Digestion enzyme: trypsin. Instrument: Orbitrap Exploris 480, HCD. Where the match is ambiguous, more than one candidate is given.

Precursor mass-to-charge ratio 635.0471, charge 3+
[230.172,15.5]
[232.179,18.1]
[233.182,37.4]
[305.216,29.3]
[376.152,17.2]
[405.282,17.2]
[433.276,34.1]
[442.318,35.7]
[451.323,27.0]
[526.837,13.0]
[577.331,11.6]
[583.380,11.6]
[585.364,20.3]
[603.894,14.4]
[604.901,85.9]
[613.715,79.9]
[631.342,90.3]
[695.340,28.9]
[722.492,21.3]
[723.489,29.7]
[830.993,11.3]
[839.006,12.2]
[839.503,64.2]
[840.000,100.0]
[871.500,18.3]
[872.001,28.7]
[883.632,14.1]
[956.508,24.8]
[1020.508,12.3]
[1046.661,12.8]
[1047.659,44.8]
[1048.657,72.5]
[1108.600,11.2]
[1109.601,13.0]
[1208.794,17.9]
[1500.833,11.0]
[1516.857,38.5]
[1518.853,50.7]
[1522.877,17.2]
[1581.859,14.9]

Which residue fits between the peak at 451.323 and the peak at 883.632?
Taking the difference yields 432.309, in agreement with lysine (K) with a TMTpro tag, residue mass 432.302.

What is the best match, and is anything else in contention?
  [TMTpro]-QM[Oxidation]DPLDK[TMTpro]K[TMTpro] (prob. 99%)

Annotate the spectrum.
- 305.22: cleaved tag
- 405.28: a1
- 433.28: b1
- 442.32: y2++
- 451.32: y1
- 604.90: y5++
- 613.72: parent-CH4SO+++
- 631.34: b3-CH4SO
- 695.34: b3
- 883.63: y2
- 956.51: b6-CH4SO
- 1020.51: b6
- 1208.79: y5